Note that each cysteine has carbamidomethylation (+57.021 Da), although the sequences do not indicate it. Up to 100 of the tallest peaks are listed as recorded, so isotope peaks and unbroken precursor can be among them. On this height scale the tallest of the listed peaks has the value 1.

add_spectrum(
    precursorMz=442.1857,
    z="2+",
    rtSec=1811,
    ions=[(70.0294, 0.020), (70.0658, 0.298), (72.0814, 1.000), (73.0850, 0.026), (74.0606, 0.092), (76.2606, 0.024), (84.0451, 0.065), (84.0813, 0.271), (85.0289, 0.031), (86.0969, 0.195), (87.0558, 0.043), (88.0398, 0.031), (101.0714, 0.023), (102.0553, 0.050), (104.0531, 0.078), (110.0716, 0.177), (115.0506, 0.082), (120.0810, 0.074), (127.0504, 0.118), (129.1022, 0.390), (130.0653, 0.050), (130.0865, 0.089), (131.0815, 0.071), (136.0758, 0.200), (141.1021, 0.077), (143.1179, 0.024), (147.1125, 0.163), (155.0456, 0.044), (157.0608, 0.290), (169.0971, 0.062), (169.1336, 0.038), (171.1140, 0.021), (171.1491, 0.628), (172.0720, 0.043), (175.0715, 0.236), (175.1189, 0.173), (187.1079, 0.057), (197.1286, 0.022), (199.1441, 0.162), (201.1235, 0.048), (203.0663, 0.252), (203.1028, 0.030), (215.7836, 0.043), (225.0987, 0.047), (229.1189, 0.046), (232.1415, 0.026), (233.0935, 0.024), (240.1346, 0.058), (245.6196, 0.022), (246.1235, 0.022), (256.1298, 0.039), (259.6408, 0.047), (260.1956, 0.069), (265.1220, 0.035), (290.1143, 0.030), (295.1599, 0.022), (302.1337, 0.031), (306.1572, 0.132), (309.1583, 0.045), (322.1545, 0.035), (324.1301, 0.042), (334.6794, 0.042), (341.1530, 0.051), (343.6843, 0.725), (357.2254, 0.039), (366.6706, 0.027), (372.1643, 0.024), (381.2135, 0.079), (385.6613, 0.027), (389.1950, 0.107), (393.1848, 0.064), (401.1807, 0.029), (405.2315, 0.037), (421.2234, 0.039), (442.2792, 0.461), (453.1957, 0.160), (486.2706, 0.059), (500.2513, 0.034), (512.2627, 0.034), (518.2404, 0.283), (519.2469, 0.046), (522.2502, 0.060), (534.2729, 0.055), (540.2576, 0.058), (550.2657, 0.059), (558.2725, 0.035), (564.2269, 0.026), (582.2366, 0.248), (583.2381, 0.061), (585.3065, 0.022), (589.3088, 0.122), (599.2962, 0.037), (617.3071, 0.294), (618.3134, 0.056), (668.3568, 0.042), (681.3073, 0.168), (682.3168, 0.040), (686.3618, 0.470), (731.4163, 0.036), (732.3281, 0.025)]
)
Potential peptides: {"SDVEM[Oxidation]MR": "tentative", "SDVEMM[Oxidation]R": "tentative"}
Protein: Peptidyl-prolyl cis-trans isomerase family protein (PBR_2815, D8DZV4)
Residues: 76-82
Taxon: Segatella baroniae
Identified fragments (top candidate): 175.1189 y_1, 306.1572 y_2, 453.1957 y_3, 582.2366 y_4, 681.3073 y_5, 341.1530 y_5^2, 203.0663 b_2, 302.1337 b_3, 389.1950 y_3-CH4SO, 518.2404 y_4-CH4SO, 564.2269 y_4-H2O, 617.3071 y_5-CH4SO, 309.1583 y_5-CH4SO^2, 175.0715 a_2, 72.0814 imm(V), 84.0451 imm(E-H2O), 88.0398 imm(D), 102.0553 imm(E), 104.0531 imm(M), 73.0850 imm(V) iso1, 519.2469 y_4-CH4SO iso1, 583.2381 y_4 iso1, 618.3134 y_5-CH4SO iso1, 682.3168 y_5 iso1

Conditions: The origin of the sample is Segatella baroniae B14. Conditions of this sample: strain: B14; material: cells; medium: M2-B. Digestion enzyme: trypsin. Acquisition details: instrument Q Exactive HF, fragmentation HCD.